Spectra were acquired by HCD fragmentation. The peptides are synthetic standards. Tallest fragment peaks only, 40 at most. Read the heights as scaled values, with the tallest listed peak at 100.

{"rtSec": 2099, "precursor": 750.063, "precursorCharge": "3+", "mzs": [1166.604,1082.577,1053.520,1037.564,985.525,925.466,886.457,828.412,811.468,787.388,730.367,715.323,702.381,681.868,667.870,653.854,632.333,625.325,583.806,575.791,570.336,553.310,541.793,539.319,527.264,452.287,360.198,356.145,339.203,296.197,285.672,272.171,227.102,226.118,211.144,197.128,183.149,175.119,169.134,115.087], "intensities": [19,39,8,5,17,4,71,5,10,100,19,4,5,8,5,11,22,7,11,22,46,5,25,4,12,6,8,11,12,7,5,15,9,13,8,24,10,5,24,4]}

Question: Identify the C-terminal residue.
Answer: R (arginine).

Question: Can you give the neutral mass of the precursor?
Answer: Result 2247.167 Da; calc: (m/z − 1.00728) × 3.

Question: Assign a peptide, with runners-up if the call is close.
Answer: LPQLSKGSPEEPVVGC(cam)PLGQR 99%

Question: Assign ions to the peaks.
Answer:
  169.134 int PV-CO
  175.119 y1+
  183.149 a2+
  197.128 int PV
  211.144 b2+
  226.118 int PQ
  227.102 int PE
  285.672 y5++
  296.197 int PVV
  339.203 b3+
  356.145 int PEE
  360.198 y3+
  452.287 b4+
  539.319 b5+
  541.793 y10++
  553.310 y5-NH3+
  570.336 y5+
  583.806 b11++
  632.333 b12++
  681.868 b13++
  730.367 y6+
  787.388 y7+
  811.468 b8+
  886.457 y8+
  985.525 y9+
  1037.564 b10+
  1082.577 y10+
  1166.604 b11+

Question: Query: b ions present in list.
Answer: b2, b3, b4, b5, b8, b10, b11, b12 and b13.

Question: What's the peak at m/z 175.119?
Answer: m/z 175.119 = y1+; the last residue (R), charge 1+.